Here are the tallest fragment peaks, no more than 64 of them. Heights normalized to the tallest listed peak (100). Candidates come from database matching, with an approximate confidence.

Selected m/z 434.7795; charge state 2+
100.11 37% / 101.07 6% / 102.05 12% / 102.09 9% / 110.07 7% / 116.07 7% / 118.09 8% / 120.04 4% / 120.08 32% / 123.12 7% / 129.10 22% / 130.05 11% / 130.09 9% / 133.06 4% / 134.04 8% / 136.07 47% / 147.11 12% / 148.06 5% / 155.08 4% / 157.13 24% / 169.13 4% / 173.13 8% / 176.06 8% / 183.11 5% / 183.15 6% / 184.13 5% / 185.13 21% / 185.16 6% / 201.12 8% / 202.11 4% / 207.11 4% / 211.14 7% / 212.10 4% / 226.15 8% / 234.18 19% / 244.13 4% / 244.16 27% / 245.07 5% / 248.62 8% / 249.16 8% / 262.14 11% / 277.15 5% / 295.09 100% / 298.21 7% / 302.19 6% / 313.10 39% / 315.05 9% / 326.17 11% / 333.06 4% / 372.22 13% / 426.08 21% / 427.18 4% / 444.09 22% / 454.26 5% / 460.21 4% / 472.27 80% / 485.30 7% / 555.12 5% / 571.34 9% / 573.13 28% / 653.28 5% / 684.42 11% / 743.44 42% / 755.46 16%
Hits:
* IALVPLDK | confident
Mods: none | Chemical formula: C41H73N9O11 | Calculated mass: 867.5430 Da | Mass error: +1.7 ppm | From protein: DUF1292 domain-containing protein (GXM18_08345, A0ABX6J9E7) | Protein positions: 68-75
Annotation:
100.11 37% none / 101.07 6% none / 102.05 12% none / 102.09 9% none / 110.07 7% none / 116.07 7% none / 118.09 8% none / 120.04 4% none / 120.08 32% none / 123.12 7% none / 129.10 22% y1-H2O / 130.05 11% none / 130.09 9% y1-NH3 / 133.06 4% none / 134.04 8% none / 136.07 47% none / 147.11 12% y1 / 148.06 5% none / 155.08 4% none / 157.13 24% a2 / 169.13 4% none / 173.13 8% none / 176.06 8% none / 183.11 5% none / 183.15 6% none / 184.13 5% none / 185.13 21% b2 / 185.16 6% none / 201.12 8% none / 202.11 4% none / 207.11 4% none / 211.14 7% none / 212.10 4% none / 226.15 8% none / 234.18 19% none / 244.13 4% y2-H2O / 244.16 27% none / 245.07 5% none / 248.62 8% none / 249.16 8% none / 262.14 11% y2 / 277.15 5% none / 295.09 100% none / 298.21 7% b3 / 302.19 6% none / 313.10 39% none / 315.05 9% none / 326.17 11% int. PLD / 333.06 4% none / 372.22 13% none / 426.08 21% none / 427.18 4% none / 444.09 22% none / 454.26 5% y4-H2O / 460.21 4% none / 472.27 80% y4 / 485.30 7% none / 555.12 5% none / 571.34 9% y5 / 573.13 28% none / 653.28 5% none / 684.42 11% y6 / 743.44 42% none / 755.46 16% y7

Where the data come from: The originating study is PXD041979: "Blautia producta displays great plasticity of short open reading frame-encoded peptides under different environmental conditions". This sample is of Blautia producta ATCC 27340 = DSM 2950 origin. The sample: strain: DSM 2950; genome: CP039126; material: cells; time: exponential phase; medium: YCFA; extract: low-molecular-weight fraction, basic depletion (ACN/TEAB). The enzyme used for digestion was trypsin. MS2 fragmentation method: HCD.